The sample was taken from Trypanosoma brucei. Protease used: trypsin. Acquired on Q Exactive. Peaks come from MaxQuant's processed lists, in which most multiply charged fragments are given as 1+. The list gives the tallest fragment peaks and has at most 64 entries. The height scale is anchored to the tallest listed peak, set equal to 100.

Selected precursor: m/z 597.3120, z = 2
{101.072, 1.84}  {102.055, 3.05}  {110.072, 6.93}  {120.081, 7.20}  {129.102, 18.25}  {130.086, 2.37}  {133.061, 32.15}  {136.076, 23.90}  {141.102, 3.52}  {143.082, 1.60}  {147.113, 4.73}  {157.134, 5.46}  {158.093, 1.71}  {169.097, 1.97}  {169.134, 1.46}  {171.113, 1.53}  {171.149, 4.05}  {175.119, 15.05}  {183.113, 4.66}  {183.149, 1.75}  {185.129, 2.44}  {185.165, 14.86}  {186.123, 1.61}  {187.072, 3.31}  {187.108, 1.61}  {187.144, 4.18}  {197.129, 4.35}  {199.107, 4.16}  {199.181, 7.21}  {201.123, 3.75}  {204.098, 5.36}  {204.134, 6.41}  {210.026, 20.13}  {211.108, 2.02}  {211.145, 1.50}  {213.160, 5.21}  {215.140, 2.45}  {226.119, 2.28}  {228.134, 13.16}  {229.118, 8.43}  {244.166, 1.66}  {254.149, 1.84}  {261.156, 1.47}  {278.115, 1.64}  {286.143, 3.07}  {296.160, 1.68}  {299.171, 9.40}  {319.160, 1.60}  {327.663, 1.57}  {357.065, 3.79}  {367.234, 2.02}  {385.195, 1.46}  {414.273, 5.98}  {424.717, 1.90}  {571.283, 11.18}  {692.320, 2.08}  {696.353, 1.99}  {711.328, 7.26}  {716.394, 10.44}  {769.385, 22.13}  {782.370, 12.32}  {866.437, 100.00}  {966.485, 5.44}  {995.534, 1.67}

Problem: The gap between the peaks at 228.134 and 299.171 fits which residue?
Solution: The two peaks differ by 71.037; this matches alanine (A), residue mass 71.037.

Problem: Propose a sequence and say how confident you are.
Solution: LNALAGATYDGK, probability 99%

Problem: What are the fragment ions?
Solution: y1-H2O at 129.102, y1-NH3 at 130.086, immonium Y at 136.076, y1 at 147.113, y2-H2O at 186.123, y2-NH3 at 187.108, y2 at 204.134, b2-NH3 at 211.108, b2 at 228.134, b3 at 299.171, y3 at 319.160, y6(2+) at 327.663, y7 at 711.328, y8 at 782.370, y10 at 966.485

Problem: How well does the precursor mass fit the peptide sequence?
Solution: The m/z calculates to 597.3117, so the error is +0.5 ppm.

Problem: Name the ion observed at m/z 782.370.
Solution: The ion observed at m/z 782.370 is y8. It represents the last 8 residues (AGATYDGK), charge 1+.

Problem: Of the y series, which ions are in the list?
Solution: y1, y2, y3, y6, y7, y8 and y10.

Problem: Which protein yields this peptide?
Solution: Superoxide dismutase (Tb05.27M3.490, Q57Z58), residues 75 to 86.